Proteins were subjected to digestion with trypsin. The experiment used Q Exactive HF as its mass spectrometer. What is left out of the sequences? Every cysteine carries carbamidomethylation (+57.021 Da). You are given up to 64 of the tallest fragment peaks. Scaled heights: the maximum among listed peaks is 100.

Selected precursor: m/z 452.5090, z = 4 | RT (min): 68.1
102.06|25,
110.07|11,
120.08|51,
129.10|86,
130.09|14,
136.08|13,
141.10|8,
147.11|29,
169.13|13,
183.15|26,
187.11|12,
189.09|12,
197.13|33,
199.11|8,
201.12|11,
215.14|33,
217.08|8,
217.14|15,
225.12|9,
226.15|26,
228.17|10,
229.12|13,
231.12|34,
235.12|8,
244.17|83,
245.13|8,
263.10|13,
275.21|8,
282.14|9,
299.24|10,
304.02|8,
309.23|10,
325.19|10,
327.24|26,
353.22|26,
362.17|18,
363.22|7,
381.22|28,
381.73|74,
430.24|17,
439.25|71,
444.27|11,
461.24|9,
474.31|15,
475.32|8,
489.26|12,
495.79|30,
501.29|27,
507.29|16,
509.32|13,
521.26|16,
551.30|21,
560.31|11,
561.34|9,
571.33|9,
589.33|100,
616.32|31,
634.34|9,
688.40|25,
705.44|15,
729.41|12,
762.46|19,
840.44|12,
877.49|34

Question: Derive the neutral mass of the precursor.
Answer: Using (m/z − 1.00728) × 4, the mass is 1806.007 Da.

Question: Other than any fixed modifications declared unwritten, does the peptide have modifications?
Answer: Yes, the peptide is modified: deamidation on N9.

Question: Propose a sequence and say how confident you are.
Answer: KVVFDVELN(+0.98)GPVKHPK [99%]

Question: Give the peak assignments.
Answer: 589.33 b(5)+; 129.10 y(1)-H2O+; 244.17 y(2)+; 381.73 y(7)++; 439.25 y(8)++; 120.08 imm(F); 877.49 y(8)+; 197.13 internal-PV; 495.79 y(9)++; 147.11 y(1)+; 381.22 y(3)+; 327.24 b(3)+; 226.15 y(2)-H2O+; 353.22 y(6)++; 688.40 b(6)+; 102.06 imm(E); 551.30 y(10)-H2O++; 762.46 y(7)+; 362.17 internal-VFD; 474.31 b(4)+; 705.44 y(6)+; 130.09 y(1)-NH3+; 509.32 y(4)+; 169.13 internal-PV-CO; 229.12 internal-VE; 263.10 internal-FD; 560.31 y(10)++; 110.07 imm(H); 201.12 internal-VE-CO; 309.23 b(3)-H2O+; 299.24 a(3)+; 228.17 b(2)+; 571.33 b(5)-H2O+; 461.24 internal-VVFD; 561.34 a(5)+; 235.12 internal-HP; 363.22 y(3)-H2O+

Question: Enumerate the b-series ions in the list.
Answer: b2, b3, b4, b5 and b6.

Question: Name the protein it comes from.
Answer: YceI-like domain protein (HCBAA847_0086, A0AAI8QF86), residues 123 to 138.